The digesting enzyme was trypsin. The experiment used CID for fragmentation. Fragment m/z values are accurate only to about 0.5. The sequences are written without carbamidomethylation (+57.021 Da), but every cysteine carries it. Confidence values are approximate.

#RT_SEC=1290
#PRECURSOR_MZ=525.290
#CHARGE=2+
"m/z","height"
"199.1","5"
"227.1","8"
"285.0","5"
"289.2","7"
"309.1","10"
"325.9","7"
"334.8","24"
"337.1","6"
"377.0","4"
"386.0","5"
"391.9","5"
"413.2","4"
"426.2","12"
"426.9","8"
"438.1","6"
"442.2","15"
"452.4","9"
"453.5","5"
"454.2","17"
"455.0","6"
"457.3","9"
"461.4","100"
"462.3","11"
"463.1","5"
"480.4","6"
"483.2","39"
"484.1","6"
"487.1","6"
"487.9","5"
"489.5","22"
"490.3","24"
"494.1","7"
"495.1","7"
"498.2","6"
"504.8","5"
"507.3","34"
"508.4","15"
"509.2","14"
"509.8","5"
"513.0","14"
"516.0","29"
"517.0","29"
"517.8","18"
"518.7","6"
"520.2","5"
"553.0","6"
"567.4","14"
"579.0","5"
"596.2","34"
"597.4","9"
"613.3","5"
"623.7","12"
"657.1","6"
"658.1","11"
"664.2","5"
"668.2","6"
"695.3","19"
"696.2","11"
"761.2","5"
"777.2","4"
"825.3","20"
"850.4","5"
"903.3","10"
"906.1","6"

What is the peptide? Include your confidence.
AGPEVLGHAAK
Match probability: 99%

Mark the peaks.
| m/z | ion |
|---|---|
| 289.2 | y3 |
| 337.1 | b4-H2O |
| 426.2 | y4 |
| 454.2 | b5 |
| 461.4 | y9++ |
| 483.2 | y5 |
| 484.1 | y5 iso1 |
| 596.2 | y6 |
| 597.4 | y6 iso1 |
| 695.3 | y7 |
| 696.2 | y7 iso1 |
| 903.3 | b10 |

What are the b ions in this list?
b5 and b10.